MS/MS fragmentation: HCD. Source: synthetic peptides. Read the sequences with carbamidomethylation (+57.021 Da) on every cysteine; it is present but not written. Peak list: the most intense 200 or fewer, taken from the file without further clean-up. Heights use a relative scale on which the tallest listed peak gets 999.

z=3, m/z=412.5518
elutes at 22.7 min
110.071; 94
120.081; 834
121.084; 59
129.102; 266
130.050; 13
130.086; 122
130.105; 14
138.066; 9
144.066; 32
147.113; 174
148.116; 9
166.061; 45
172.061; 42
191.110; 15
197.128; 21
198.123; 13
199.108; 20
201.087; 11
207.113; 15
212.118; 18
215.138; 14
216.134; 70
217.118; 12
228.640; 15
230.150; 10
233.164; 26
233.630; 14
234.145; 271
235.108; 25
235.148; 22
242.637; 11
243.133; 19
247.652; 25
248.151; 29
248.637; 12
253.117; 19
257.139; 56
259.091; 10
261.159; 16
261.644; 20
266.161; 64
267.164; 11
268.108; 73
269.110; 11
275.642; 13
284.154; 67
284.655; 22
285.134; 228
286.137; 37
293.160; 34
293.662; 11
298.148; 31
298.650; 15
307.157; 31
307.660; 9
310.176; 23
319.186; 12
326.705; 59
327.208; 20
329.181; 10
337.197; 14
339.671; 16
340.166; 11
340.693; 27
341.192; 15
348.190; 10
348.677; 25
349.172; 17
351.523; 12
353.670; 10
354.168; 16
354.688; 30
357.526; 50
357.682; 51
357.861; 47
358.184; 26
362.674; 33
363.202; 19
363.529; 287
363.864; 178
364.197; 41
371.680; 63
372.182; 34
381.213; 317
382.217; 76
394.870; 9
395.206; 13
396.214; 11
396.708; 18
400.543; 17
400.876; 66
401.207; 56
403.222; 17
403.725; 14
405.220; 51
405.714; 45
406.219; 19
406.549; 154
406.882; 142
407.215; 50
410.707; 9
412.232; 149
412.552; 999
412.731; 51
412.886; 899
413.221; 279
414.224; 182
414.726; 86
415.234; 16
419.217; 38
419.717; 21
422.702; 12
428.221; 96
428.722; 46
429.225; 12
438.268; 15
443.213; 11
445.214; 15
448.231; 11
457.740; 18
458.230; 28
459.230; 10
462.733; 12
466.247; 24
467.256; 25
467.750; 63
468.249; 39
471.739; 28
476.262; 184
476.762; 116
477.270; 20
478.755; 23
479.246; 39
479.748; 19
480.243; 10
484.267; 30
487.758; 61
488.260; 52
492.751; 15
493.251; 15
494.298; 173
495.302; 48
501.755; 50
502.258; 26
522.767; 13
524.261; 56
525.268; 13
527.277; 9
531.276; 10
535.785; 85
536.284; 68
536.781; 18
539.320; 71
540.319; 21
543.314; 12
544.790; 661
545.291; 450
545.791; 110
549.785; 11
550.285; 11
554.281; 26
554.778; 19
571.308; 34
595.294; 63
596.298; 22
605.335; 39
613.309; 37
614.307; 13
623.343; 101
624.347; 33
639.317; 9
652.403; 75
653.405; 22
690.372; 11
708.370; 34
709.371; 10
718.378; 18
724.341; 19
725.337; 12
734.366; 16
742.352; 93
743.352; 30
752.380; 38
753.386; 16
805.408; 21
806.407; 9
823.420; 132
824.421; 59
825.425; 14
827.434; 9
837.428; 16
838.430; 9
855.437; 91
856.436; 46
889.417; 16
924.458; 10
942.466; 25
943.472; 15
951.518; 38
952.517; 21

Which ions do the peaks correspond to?
y1 (147.113) | y2 (234.145) | y3 (381.213) | y3(2+) (191.110) | y4 (494.298) | y4(2+) (247.652) | y5 (623.343) | y6 (752.380) | y7 (823.420) | y8 (951.518) | y8(2+) (476.262) | y9(2+) (544.790) | y9(3+) (363.529) | b2 (285.134) | b4 (484.267) | b4(2+) (242.637) | b5 (613.309) | b5(2+) (307.157) | b6 (742.352) | b6(2+) (371.680) | b7 (855.437) | b7(2+) (428.221) | b8(2+) (501.755) | y1-H2O (129.102) | y1-NH3 (130.086) | y2-H2O (216.134) | y2-NH3 (217.118) | y3-H2O (363.202) | y5-H2O (605.335) | y6-H2O (734.366) | y7-H2O (805.408) | y8-H2O(2+) (467.256) | y8-NH3(2+) (467.750) | y9-H2O(2+) (535.785) | b4-H2O(2+) (233.630) | b5-H2O (595.294) | b6-H2O (724.341) | b6-H2O(2+) (362.674) | b7-H2O (837.428) | b7-H2O(2+) (419.217) | b8-H2O(2+) (492.751) | a2 (257.139) | prec-H2O(3+) (406.549) | prec(3+) (412.552) | AE internal (201.087) | FS-CO internal (207.113) | EL-CO internal (215.138) | LF-CO internal (233.164) | FS internal (235.108) | EL internal (243.133) | EE internal (259.091) | LF internal (261.159) | HK internal (266.161) | KAE internal (329.181) | HKA internal (337.197) | LFS internal (348.190) | AEEL internal (443.213) | immonium H (110.071) | immonium F (120.081) | immonium F M+1 (121.084) | y1-H2O M+1 (130.105) | y1 M+1 (148.116) | y2 M+1 (235.148) | HK internal M+1 (267.164) | b2 M+1 (286.137) | b5(2+) M+1 (307.660) | y9(3+) M+1 (363.864) | y9(3+) M+2 (364.197) | b6(2+) M+1 (372.182) | y3 M+1 (382.217) | prec-H2O(3+) M+1 (406.882) | prec-H2O(3+) M+2 (407.215) | prec(3+) M+1 (412.886) | prec(3+) M+2 (413.221) | b7-H2O(2+) M+1 (419.717) | b7(2+) M+1 (428.722) | b7(2+) M+2 (429.225) | y8-NH3(2+) M+1 (468.249) | y8(2+) M+1 (476.762) | b8-H2O(2+) M+1 (493.251) | y4 M+1 (495.302) | b8(2+) M+1 (502.258) | y9-H2O(2+) M+1 (536.284) | y9-H2O(2+) M+2 (536.781) | y9(2+) M+1 (545.291) | y9(2+) M+2 (545.791) | b5-H2O M+1 (596.298) | b5 M+1 (614.307) | y5 M+1 (624.347) | b6 M+1 (743.352) | y6 M+1 (753.386) | y7-H2O M+1 (806.407) | y7 M+1 (824.421) | y7 M+2 (825.425) | b7-H2O M+1 (838.430) | b7 M+1 (856.436) | y8 M+1 (952.517)

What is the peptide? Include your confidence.
FHKAEELFSK
Confidence: confident, 99%